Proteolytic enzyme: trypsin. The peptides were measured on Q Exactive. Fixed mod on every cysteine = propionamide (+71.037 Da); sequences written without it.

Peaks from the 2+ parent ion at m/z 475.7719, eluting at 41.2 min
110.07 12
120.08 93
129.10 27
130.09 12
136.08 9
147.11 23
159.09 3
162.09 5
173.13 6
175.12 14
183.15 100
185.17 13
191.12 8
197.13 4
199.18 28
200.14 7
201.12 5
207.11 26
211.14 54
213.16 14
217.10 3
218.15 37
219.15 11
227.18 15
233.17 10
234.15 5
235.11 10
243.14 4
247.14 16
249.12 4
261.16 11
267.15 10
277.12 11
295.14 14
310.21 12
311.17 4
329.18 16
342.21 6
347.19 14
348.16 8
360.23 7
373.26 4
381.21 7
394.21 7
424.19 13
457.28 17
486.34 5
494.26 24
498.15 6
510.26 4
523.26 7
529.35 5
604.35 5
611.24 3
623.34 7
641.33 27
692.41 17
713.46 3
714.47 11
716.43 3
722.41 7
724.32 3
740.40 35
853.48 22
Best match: PLVFFEAK
Reliability: very high, 99%
Backbone bonds with an ion: 7 of 7
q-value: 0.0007
Measured neutral mass: 949.529 Da
Identified fragments:
ion	m/z
immonium F	120.08
y1-H2O	129.10
y1-NH3	130.09
y1	147.11
a2	183.15
internal LV-CO	185.17
y2-H2O	200.14
y2-NH3	201.12
b2	211.14
internal LV	213.16
y2	218.15
internal VF-CO	219.15
internal VF	247.14
internal FE-CO	249.12
internal FF-CO	267.15
internal FE	277.12
internal FF	295.14
b3	310.21
y3-H2O	329.18
y3	347.19
internal FEA	348.16
internal LVF	360.23
internal VFF	394.21
internal FFE	424.19
b4	457.28
y4	494.26
internal VFFE	523.26
b5	604.35
y5	641.33
y6	740.40
y7	853.48